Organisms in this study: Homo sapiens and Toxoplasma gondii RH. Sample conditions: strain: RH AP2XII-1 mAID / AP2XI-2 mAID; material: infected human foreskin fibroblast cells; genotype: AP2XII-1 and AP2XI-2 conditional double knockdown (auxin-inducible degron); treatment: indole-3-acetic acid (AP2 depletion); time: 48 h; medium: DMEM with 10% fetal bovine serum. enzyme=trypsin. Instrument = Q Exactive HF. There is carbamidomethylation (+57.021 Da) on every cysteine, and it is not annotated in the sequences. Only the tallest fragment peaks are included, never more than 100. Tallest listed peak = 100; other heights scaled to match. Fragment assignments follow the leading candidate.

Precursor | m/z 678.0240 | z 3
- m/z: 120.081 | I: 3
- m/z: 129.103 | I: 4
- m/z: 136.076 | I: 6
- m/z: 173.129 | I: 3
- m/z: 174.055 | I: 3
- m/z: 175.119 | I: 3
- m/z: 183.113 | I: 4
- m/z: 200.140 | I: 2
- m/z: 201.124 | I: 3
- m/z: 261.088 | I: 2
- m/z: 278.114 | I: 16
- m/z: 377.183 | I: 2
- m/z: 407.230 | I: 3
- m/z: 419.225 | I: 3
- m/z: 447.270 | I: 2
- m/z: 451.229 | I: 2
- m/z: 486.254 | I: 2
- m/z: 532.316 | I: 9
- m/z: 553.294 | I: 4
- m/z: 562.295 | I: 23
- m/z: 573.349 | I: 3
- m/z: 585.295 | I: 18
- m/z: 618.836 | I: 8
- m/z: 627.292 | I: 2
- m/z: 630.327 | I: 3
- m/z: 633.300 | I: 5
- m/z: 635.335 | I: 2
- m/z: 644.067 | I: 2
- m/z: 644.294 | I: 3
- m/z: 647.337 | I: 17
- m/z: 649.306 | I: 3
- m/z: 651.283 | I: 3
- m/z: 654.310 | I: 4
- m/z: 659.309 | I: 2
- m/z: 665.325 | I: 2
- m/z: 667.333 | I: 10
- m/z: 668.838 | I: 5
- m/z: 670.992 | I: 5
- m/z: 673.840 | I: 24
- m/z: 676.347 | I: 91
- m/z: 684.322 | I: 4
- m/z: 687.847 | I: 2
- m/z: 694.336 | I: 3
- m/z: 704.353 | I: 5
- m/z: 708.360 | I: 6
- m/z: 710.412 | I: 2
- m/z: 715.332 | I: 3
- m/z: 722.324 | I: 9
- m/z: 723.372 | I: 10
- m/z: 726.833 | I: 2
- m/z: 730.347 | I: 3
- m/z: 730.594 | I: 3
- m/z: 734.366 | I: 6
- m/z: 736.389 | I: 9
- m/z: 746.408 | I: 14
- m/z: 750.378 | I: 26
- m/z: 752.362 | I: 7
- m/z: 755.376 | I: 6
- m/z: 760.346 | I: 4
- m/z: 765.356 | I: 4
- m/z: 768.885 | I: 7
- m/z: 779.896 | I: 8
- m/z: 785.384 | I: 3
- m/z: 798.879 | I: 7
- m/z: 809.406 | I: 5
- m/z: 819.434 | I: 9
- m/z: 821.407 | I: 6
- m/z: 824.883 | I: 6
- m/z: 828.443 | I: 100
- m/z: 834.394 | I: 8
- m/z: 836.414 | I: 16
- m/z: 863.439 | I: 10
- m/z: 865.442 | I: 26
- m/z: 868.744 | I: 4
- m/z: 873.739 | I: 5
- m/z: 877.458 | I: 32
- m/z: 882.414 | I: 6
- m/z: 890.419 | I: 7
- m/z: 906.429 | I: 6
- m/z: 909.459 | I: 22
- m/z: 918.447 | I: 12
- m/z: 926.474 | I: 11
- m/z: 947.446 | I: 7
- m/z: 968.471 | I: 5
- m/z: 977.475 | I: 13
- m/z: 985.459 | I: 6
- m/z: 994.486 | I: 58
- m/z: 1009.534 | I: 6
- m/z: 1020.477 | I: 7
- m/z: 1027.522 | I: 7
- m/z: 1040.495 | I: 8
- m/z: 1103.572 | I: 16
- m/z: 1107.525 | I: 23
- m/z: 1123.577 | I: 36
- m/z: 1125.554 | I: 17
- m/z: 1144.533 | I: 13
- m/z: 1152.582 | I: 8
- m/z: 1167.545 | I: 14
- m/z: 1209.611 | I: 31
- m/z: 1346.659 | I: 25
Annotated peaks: {"419.225": "y4", "532.316": "y5 +L", "647.337": "y6 +D", "746.408": "y7 +V", "909.459": "y8 +Y", "1152.582": "y11 +SGV", "1209.611": "y12 +G", "1346.659": "y13 +H", "673.840": "y13 2+", "723.372": "y14 2+ +V", "828.443": "y16 2+ +PL", "278.114": "b2 +YN", "377.183": "b3 +V", "1123.577": "b11", "562.295": "b11 2+", "129.103": "y1-H2O", "665.325": "y13-NH3 2+", "819.434": "y16-H2O 2+", "926.474": "y18-NH3 2+", "261.088": "b2-NH3", "863.439": "b8-NH3", "553.294": "b11-H2O 2+", "447.270": "internal PLVH", "136.076": "Imm-Y"}
Leading candidate: YNVPLVHGSGVYVDLGNTK
Certainty: almost certain, 99%
Mods: none
Monoisotopic mass: 2031.0425 Da
Explained intensity: 37%
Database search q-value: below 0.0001
Organism: Toxoplasma gondii
Measured neutral mass: 2031.050 Da
Order not fixed by the main ion series: Y1-N2, P4-L5, S9-V11, G16-K19